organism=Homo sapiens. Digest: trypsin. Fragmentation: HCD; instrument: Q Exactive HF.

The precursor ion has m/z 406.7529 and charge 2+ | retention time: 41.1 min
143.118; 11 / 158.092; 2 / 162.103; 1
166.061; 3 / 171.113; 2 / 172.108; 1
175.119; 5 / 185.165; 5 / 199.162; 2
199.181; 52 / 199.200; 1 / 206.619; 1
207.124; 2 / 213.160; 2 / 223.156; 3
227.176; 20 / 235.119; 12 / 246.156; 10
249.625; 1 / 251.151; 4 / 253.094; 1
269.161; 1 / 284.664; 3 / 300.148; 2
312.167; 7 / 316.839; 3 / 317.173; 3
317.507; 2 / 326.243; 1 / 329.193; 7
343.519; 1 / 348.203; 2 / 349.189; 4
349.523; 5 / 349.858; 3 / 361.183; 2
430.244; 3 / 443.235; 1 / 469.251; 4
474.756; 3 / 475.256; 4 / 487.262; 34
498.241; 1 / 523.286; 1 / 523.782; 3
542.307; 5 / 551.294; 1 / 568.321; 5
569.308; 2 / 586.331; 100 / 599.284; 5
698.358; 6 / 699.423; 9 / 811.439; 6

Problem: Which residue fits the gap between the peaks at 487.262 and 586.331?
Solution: A residue mass of 99.068, that of valine (V), matches the observed gap of 99.069.

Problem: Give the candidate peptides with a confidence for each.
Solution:
- IIVGTPGR 0.90
- ILVGTPGR 0.05

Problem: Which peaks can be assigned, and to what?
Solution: 158.092 is y1-17, 175.119 is y1, 185.165 is int. IV-28, 199.181 is a2, 206.619 is y4-18^2, 213.160 is int. IV, 227.176 is b2, 284.664 is y6-18^2, 312.167 is y3-17, 326.243 is b3, 329.193 is y3, 430.244 is y4, 469.251 is y5-18, 487.262 is y5, 568.321 is y6-18, 569.308 is y6-17, 586.331 is y6, 699.423 is y7

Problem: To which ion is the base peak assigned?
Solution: The ion y6 accounts for m/z 586.331: the last 6 residues (VGTPGR), charge 1+.

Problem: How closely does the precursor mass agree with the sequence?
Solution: Expected m/z 406.7531; deviation -0.4 ppm.

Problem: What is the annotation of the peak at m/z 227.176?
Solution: That peak, m/z 227.176, is b2: the first 2 residues (II), charge 1+.